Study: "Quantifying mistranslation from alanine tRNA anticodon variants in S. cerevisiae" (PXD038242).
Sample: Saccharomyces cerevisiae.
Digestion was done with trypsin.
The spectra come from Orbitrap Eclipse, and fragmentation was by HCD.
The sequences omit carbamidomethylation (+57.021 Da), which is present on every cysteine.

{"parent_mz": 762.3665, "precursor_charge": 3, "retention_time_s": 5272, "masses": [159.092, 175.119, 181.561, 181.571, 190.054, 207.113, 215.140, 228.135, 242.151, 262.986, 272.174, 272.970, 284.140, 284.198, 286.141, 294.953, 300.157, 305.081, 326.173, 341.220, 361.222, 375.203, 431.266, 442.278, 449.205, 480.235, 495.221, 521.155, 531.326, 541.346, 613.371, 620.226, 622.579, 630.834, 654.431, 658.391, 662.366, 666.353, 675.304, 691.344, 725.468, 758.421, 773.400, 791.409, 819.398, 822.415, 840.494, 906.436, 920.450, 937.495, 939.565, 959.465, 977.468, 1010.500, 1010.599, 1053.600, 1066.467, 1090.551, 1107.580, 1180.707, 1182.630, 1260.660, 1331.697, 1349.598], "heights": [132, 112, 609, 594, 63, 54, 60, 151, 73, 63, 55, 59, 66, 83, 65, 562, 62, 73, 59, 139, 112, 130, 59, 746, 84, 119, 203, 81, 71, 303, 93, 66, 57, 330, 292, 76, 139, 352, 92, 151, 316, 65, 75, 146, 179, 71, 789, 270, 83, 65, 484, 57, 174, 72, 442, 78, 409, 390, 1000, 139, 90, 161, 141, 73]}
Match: LNFLK[+42.0106]YDPWCDEMK[+42.0106]SVR
Reliability: 90%
Mods: acetylation on K5 and acetylation on K14
Elemental formula: C103H153N25O30S2
Calculated monoisotopic mass: 2284.0657 Da
Explained intensity: 16%
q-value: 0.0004
From protein: Mitochondrial inner membrane i-AAA protease supercomplex subunit MGR1 (MGR1, P25573)
Residues: 172-188
Protein's organism: Saccharomyces cerevisiae
Measured neutral mass: 2284.078 Da
Stretches of unproven order: L1-N2, L4-K5, Y6-D7, P8-W9, S15-V16
Peak annotations: 175.12 (y1), 361.22 (y3), 531.33 (y4), 662.37 (y5), 791.41 (y6), 906.44 (y7), 1066.47 (y8), 1349.60 (y10), 675.30 (y10++), 228.14 (b2), 375.20 (b3), 658.39 (b5), 773.40 (y6-H2O), 159.09 (immonium W)